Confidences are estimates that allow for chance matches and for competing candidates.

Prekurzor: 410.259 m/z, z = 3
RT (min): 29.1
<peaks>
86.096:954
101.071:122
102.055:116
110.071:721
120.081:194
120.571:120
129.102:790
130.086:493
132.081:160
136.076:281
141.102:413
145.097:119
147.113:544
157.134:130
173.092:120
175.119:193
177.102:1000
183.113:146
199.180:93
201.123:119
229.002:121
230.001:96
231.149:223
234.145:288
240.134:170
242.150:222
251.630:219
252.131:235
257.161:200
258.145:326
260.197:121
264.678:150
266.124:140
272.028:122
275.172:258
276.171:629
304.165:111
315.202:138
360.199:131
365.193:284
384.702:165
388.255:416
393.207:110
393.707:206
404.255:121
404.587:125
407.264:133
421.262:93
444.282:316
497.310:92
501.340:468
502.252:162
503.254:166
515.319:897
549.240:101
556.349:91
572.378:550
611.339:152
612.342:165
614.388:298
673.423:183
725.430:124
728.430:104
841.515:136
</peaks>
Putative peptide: KK(+57.02)ELTALLQK (prob. 0.40) or K(+57.02)KELTALLQK (prob. 0.20) or KKE(+57.02)LTALLQK (prob. 0.15)
The fragments leave the site open.
Peak annotations (best match):
* 86.096 = imm L/I
* 101.071 = imm Q
* 102.055 = imm E
* 129.102 = y1-H2O
* 130.086 = y1-NH3
* 147.113 = y1
* 257.161 = y2-H2O
* 258.145 = y2-NH3
* 275.172 = y2
* 388.255 = y3
* 404.255 = precursor-H2O+++
* 404.587 = precursor-NH3+++
* 421.262 = b7++
* 501.340 = y4
* 556.349 = b4
* 572.378 = y5
* 673.423 = y6
* 728.430 = b6
* 841.515 = b7

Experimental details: The sample originates from Caenorhabditis elegans. Cleavage enzyme: trypsin. The instrument used was Orbitrap Ascend.